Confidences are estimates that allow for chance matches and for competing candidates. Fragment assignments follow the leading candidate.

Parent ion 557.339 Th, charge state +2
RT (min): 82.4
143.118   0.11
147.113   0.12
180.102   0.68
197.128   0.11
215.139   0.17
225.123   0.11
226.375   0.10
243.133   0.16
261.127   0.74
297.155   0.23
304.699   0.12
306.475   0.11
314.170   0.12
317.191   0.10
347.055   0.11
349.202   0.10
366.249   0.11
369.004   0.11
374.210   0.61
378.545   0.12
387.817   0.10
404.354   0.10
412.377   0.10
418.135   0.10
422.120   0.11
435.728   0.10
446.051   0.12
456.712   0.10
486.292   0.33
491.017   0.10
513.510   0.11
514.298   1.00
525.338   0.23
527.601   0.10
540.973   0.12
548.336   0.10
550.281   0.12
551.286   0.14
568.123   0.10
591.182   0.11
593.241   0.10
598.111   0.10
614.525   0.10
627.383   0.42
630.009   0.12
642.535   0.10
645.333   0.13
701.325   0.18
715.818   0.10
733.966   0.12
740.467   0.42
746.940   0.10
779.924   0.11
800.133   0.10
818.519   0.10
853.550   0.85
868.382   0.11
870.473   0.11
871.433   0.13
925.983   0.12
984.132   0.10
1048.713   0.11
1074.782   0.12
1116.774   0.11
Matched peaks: 147.11 (y_1), 514.30 (y_5), 627.38 (y_6), 740.47 (y_7), 853.55 (y_8), 261.13 (b_2), 374.21 (b_3), 197.13 (b_2-CH4SO), 525.34 (precursor-CH4SO^2), 548.34 (precursor-H2O^2), 297.16 (internal-PAQ)
Best match: IM[+15.9949]LILPAQAK
ID confidence: 0.99
Other possibilities: -
Modifications: oxidation on M2
Elemental formula: C51H92N12O13S
Calculated monoisotopic mass: 1112.6628 Da
Share of listed intensity explained: 42%
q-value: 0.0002
From protein: Peptidase M11 gametolysin domain-containing protein (CHLRE_13g605200v5, A0A2K3D1D8)
Location: 420-429
Neutral mass: 1112.663 Da
Order not shown by the fragments: I1-M2, P6-A9

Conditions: Organism: Chlamydomonas reinhardtii. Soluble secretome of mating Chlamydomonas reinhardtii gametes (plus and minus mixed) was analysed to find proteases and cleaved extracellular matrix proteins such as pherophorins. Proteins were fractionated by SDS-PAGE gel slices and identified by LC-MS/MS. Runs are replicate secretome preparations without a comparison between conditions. Sample details: material: soluble secretome of mating gametes; extract: SDS-PAGE gel slice, tryptic digest. Cleavage enzyme: trypsin. Acquisition was done on Orbitrap Fusion.